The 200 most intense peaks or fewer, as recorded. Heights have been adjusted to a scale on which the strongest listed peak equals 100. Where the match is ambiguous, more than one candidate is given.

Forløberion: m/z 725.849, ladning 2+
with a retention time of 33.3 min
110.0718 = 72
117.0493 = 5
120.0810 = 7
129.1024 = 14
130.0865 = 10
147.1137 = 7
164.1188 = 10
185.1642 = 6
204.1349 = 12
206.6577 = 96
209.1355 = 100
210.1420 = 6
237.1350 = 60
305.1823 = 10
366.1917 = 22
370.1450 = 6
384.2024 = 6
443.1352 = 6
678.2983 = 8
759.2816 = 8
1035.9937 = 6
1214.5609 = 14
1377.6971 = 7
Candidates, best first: {"HVFFELEDETGK": 0.99}
Elemental formula: C66H95N15O22; Backbone bonds with an ion: 6 of 11; From protein: tRNA(Ile2) 2-agmatinylcytidine synthetase TiaS (tiaS, A0A5C0XU96); Location: 284-295; Observed mass: 1449.683 Da; Order taken from the database: H1-V2, F4-L6, E7-E9
Peak annotations:
- Imm-H, 110.0718
- b2, 237.1350
- b3-H2O, 366.1917
- y1-H2O, 129.1024
- y10, 1214.5609
- y2, 204.1349
- y3, 305.1823
- y1-NH3, 130.0865
- y6, 678.2983
- Imm-F, 120.0810
- y1, 147.1137
- b3, 384.2024

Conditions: Sampled organism(s): Pyrococcus furiosus. Conditions of this sample: material: His-tag affinity eluate from cell lysate; genotype: His-tagged rpoD (RNA polymerase subunit D); treatment: pulldown bait: His-tagged RNA polymerase; time: 12 hours growth; medium: half-strength SME with yeast extract, peptone, pyruvate; setting: 95 °C, anaerobic. Proteins were subjected to digestion with trypsin. Which instrument? Q Exactive HF.